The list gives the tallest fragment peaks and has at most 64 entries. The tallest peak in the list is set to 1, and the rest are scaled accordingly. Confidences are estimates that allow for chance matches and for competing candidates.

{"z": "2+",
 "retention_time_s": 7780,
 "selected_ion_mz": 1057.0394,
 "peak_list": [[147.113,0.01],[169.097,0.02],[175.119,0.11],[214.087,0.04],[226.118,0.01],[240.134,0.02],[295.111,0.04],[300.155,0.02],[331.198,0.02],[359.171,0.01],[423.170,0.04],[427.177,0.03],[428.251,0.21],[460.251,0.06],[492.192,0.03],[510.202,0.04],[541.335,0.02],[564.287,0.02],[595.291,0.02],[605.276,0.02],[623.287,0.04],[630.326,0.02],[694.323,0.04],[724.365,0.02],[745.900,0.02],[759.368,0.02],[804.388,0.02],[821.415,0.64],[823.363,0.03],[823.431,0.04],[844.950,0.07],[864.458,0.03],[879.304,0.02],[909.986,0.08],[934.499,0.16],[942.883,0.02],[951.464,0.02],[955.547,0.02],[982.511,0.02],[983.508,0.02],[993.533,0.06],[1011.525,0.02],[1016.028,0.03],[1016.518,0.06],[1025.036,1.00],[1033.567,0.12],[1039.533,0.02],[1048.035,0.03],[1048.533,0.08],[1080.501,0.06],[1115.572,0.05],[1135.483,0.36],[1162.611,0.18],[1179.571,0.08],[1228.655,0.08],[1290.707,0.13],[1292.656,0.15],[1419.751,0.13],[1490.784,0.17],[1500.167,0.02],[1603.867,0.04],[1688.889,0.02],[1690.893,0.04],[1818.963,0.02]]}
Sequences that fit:
* FM(ox)QSLAEKEVIPYTGVER (99%)
Elemental formula: C94H149N23O30S; Error: +3.8 ppm; Backbone bonds with an ion: 14 of 17; Precursor neutral mass: 2112.064 Da; Order not shown by the fragments: Y13-T14, G15-E17
Peak assignments: {"1025.036": "prec-CH4SO++", "821.415": "y7", "1162.611": "y10", "1490.784": "y13", "934.499": "y8", "1292.656": "b11", "1419.751": "y12", "1290.707": "y11", "1033.567": "y9", "175.119": "y1", "1228.655": "b11-CH4SO", "1179.571": "b10", "909.986": "y16++", "1080.501": "b9", "460.251": "y4", "1115.572": "b10-CH4SO", "295.111": "b2", "1690.893": "y15", "694.323": "b6", "423.170": "b3", "1603.867": "y14", "623.287": "b5", "510.202": "b4", "492.192": "b4-H2O", "823.363": "b7", "1048.035": "prec-H2O++", "605.276": "b5-H2O", "759.368": "b7-CH4SO", "983.508": "y17++", "1818.963": "y16", "724.365": "y6", "745.900": "y13++", "804.388": "y7-NH3", "630.326": "b6-CH4SO", "595.291": "a5", "951.464": "b8", "359.171": "b3-CH4SO"}

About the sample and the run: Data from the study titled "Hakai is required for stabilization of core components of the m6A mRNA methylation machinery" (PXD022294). Origin (species): Drosophila melanogaster. Conditions of this sample: strain: S2R+; material: cells; genotype: control knockdown (lacZ dsRNA). Digestion of the proteins employed trypsin. Recorded with HCD fragmentation (instrument: Q Exactive Plus).